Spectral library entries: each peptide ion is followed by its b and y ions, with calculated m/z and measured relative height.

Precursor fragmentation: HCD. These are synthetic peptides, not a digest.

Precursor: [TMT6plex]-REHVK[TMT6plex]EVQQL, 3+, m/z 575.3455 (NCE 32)
132.10		103 (y1)
193.64		69 (b1(2+))
258.16		241 (b2(2+))
260.16		241 (y2)
326.69		103 (b3(2+))
376.22		172 (b4(2+))
386.27		69 (b1)
388.22		207 (y3)
487.30		103 (y6(2+))
554.85		241 (b5(2+))
605.36		207 (y8(2+))
619.37		689 (b6(2+))
668.91		586 (b7(2+))
732.94		999 (b8(2+))
796.97		310 (b9(2+))

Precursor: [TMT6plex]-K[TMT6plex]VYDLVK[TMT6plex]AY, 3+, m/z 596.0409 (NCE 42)
182.08		20 (y1)
294.22		110 (b1(2+))
343.75		90 (b2(2+))
425.28		60 (b3(2+))
482.80		999 (b4(2+))
539.34		240 (b5(2+))
587.43		90 (b1)
588.87		100 (b6(2+))
610.38		220 (y3)
686.50		30 (b2)
709.44		120 (y4)
822.53		170 (y5)
849.56		20 (b3)
937.56		80 (y6)
964.59		300 (b4)
1077.67		120 (b5)
1100.62		50 (y7)
1176.74		50 (b6)
1199.69		40 (y8)

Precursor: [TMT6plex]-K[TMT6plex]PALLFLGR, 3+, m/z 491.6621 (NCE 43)
175.12		609 (y1)
232.14		150 (y2)
294.22		450 (b1(2+))
342.74		110 (b2(2+))
345.22		140 (y3)
378.26		519 (b3(2+))
434.80		999 (b4(2+))
491.35		969 (b5(2+))
492.29		210 (y4)
564.88		290 (b6(2+))
587.43		170 (b1)
605.38		220 (y5)
621.42		30 (b7(2+))
649.93		40 (b8(2+))
684.48		20 (b2)
718.46		150 (y6)
755.52		30 (b3)
789.50		140 (y7)
868.60		70 (b4)
886.55		899 (y8)
981.69		30 (b5)

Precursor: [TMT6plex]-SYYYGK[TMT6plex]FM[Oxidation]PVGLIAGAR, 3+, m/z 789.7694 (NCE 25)
175.12		348 (y1)
303.18		87 (y3)
317.20		174 (b1)
374.21		43 (y4)
480.27		130 (b2)
487.30		43 (y5)
610.84		434 (b6(2+))
643.33		130 (b3)
657.40		217 (y7)
684.37		391 (b7(2+))
757.89		999 (b8(2+))
781.46		348 (y13(2+))
806.39		87 (b4)
853.53		608 (y9)
855.95		217 (b10(2+))
862.99		174 (y14(2+))
884.46		174 (b11(2+))
941.00		261 (b12(2+))
944.52		130 (y15(2+))
997.55		261 (b13(2+))
1000.56		174 (y10)
1026.05		174 (y16(2+))
1033.07		174 (b14(2+))
1097.09		217 (b16(2+))
1147.63		87 (y11)